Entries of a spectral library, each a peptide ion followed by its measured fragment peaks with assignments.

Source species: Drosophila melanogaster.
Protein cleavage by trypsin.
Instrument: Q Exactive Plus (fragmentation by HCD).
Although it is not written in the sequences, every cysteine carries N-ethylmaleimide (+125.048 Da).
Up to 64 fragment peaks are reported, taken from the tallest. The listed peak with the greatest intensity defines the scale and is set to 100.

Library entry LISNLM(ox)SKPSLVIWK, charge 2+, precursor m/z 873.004
mz=129.103 int=100 (y1-H2O)
mz=841.006 int=89 (precursor-CH4SO++)
mz=341.219 int=73
mz=333.192 int=68 (y2)
mz=842.515 int=56 (y7)
mz=147.113 int=49 (y1)
mz=759.922 int=47 (y13++)
mz=840.430 int=41
mz=136.076 int=40
mz=209.104 int=35
mz=199.181 int=33 (a2)
mz=159.092 int=31 (Imm-W)
mz=186.124 int=31
mz=175.119 int=28
mz=1216.538 int=27
mz=130.087 int=25 (y1-NH3)
mz=120.081 int=24
mz=244.166 int=24
mz=446.277 int=24 (y3)
mz=227.176 int=22 (b2)
mz=215.139 int=21
mz=1088.990 int=21
mz=1101.243 int=20
mz=727.922 int=19 (y13-CH4SO++)
mz=1412.823 int=18 (b13)
mz=1204.680 int=18 (y10)
mz=169.097 int=18
mz=726.428 int=17
mz=157.134 int=16
mz=924.134 int=16
mz=228.134 int=15
mz=187.144 int=15
mz=288.203 int=14
mz=541.336 int=14 (b5)
mz=202.082 int=14
mz=510.291 int=13
mz=428.251 int=13 (b4)
mz=1181.029 int=13
mz=246.181 int=12
mz=716.403 int=12 (y12++)
mz=257.161 int=11
mz=1057.645 int=11 (y9)
mz=234.145 int=11
mz=1039.525 int=11
mz=1518.832 int=11 (y13)
mz=1215.604 int=11
mz=197.129 int=11
mz=688.373 int=11 (b6)
mz=1124.503 int=11
mz=728.374 int=10
mz=1129.968 int=10
mz=1165.584 int=10
mz=942.463 int=10
mz=970.609 int=10 (y8)
mz=864.493 int=10 (precursor-NH3++)
mz=239.150 int=10
mz=201.123 int=9
mz=923.497 int=9
mz=1299.734 int=9 (b12)
mz=737.368 int=9
mz=557.271 int=9
mz=903.498 int=9 (b8)
mz=1140.680 int=9 (y10-CH4SO)
mz=186.087 int=9
Match probability: 99%

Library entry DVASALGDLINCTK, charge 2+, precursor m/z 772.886
mz=988.477 int=100 (y8)
mz=215.103 int=71 (b2)
mz=187.108 int=62 (a2)
mz=1101.561 int=52 (y9)
mz=426.198 int=39 (b5-H2O)
mz=1023.570 int=37
mz=590.261 int=37 (y4)
mz=286.140 int=36 (b3)
mz=355.161 int=30 (b4-H2O)
mz=256.129 int=28
mz=1259.631 int=25 (y11)
mz=1172.598 int=23 (y10)
mz=816.428 int=19 (y6)
mz=931.454 int=17 (y7)
mz=1022.567 int=17
mz=1330.669 int=16 (y12)
mz=703.344 int=15 (y5)
mz=212.103 int=15 (ASA-H2O internal)
mz=444.209 int=13 (b5)
mz=476.218 int=11 (y3)
mz=373.171 int=11 (b4)
mz=120.081 int=10
mz=1287.681 int=10
mz=1124.621 int=10
mz=557.293 int=9 (b6)
mz=159.077 int=8 (AS internal)
mz=114.092 int=8
mz=136.076 int=8
mz=248.161 int=7 (y2)
mz=238.118 int=7
mz=230.113 int=7 (ASA internal)
mz=129.102 int=7 (y1-H2O)
mz=419.192 int=6
mz=923.549 int=6
mz=539.283 int=6 (b6-H2O)
mz=398.203 int=6
mz=109.830 int=6
mz=811.493 int=5
mz=147.113 int=5 (y1)
mz=199.180 int=5
mz=339.166 int=5
mz=169.097 int=5
mz=175.119 int=5
mz=810.487 int=5
mz=171.113 int=4 (VA internal)
mz=157.134 int=4 (AL-CO internal)
mz=922.548 int=4
mz=241.119 int=4
mz=313.188 int=4
mz=399.225 int=4 (LGDL internal)
mz=227.139 int=4
mz=315.202 int=4
mz=573.233 int=4 (y4-NH3)
mz=327.130 int=4
mz=343.198 int=4 (ASAL internal)
mz=357.180 int=4 (ALGD internal)
mz=228.134 int=3 (IN internal)
mz=131.081 int=3 (AS-CO internal)
mz=185.128 int=3 (AL internal)
mz=311.172 int=3
mz=529.297 int=3 (a6)
mz=458.228 int=3
mz=312.156 int=3
mz=468.245 int=3
Match probability: 99%